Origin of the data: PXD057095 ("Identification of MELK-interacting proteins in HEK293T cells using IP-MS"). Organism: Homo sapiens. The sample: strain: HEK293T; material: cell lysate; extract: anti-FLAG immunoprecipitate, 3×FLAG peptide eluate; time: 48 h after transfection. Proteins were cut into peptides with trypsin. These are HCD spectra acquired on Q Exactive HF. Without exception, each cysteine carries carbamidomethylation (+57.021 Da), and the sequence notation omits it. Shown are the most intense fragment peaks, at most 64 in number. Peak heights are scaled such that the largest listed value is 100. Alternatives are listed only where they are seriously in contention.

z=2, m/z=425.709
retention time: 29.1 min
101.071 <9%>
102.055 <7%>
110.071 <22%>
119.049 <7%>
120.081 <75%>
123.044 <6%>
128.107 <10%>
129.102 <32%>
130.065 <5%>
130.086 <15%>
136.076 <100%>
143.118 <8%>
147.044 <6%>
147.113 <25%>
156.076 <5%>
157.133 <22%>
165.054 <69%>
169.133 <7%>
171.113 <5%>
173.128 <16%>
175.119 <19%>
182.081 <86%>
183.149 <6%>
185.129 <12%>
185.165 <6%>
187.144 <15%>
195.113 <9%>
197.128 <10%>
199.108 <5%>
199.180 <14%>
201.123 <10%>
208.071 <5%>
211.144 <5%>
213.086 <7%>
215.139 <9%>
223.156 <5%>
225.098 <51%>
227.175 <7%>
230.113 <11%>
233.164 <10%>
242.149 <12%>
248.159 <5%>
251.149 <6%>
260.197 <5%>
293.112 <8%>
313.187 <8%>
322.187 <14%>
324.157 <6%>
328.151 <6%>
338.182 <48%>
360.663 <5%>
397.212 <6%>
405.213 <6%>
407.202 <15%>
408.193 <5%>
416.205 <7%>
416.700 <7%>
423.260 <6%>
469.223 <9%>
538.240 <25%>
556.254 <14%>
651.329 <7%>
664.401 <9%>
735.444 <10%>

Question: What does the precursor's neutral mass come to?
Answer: Neutral mass = 2 × (m/z − 1.00728) = 849.403 Da.

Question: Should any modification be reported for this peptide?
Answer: Modifications to report: none.

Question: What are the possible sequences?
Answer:
1. SHLMSLY 0.98

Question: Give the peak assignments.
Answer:
- H immonium, 110.071
- Y immonium, 136.076
- y1, 182.081
- b2, 225.098
- b3, 338.182
- p-18(2+), 416.700
- b4, 469.223
- b5-18, 538.240
- b5, 556.254
- b6-18, 651.329

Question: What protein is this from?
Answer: BAG family molecular chaperone regulator 2 (BAG2, O95816), residues 133 to 139.

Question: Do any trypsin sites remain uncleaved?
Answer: None.